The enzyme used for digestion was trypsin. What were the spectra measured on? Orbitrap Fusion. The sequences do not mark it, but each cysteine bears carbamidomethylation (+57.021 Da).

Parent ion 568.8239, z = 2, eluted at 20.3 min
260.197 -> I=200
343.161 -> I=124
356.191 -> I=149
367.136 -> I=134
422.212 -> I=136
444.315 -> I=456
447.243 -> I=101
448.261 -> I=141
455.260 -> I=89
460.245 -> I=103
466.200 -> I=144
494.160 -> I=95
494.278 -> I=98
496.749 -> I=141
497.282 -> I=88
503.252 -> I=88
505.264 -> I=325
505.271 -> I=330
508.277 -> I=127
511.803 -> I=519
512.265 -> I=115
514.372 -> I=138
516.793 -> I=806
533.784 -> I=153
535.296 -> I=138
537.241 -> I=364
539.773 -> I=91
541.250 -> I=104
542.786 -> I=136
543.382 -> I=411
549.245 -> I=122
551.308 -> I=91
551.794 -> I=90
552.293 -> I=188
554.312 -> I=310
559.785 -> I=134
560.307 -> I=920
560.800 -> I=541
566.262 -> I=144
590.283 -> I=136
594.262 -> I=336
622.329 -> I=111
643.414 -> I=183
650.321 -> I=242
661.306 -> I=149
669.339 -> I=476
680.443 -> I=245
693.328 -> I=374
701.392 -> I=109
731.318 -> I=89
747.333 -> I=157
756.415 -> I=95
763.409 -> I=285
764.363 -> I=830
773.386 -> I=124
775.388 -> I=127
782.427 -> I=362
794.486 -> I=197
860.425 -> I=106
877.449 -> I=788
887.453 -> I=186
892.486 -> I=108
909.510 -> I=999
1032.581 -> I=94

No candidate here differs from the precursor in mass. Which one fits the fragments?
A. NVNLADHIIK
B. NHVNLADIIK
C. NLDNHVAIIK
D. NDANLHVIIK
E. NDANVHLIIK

NLDNHVAIIK, option C.

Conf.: confident
What each peak is: y2 (260.197), y4 (444.315), y5 (543.382), y6 (680.443), y7 (794.486), y8 (909.510), y8^2 (455.260), y9^2 (511.803), b3 (343.161), b5 (594.262), b6 (693.328), b7 (764.363), b8 (877.449), y8-17 (892.486), b7-17 (747.333), b8-17 (860.425), a5 (566.262), parent-17^2 (560.307), int(DNH) (367.136), int(NHVA) (422.212), int(DNHV) (466.200)